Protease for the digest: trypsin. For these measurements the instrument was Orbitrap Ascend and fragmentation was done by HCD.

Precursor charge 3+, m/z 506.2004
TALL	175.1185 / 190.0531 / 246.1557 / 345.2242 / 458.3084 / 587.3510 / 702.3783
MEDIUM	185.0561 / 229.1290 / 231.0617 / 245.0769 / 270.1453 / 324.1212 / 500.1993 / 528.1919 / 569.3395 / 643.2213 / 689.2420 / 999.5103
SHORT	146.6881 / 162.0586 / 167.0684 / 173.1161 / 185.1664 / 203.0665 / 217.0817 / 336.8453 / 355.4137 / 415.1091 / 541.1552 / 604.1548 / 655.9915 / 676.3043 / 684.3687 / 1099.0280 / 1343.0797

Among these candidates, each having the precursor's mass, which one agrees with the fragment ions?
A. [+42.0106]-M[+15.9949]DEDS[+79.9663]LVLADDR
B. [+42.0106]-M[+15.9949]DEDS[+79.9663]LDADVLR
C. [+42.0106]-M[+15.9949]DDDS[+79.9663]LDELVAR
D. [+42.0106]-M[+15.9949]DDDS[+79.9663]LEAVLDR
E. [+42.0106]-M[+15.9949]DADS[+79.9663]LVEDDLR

It's C: [+42.0106]-M[+15.9949]DDDS[+79.9663]LDELVAR. b and y ions with a match: 2 for A, 2 for B, 8 for C, 3 for D and 2 for E.

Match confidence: 0.99
Peaks accounted for:
162.0586: a1
173.1161: y3++
175.1185: y1
190.0531: b1
203.0665: DD-CO internal
217.0817: DE-CO internal
229.1290: y2-NH3
231.0617: DD internal
245.0769: DE internal
246.1557: y2
345.2242: y3
458.3084: y4
500.1993: precursor-H2O+++
569.3395: y5-H2O
587.3510: y5
604.1548: b5-H3PO4
684.3687: y6-H2O
702.3783: y6
999.5103: y9-H3PO4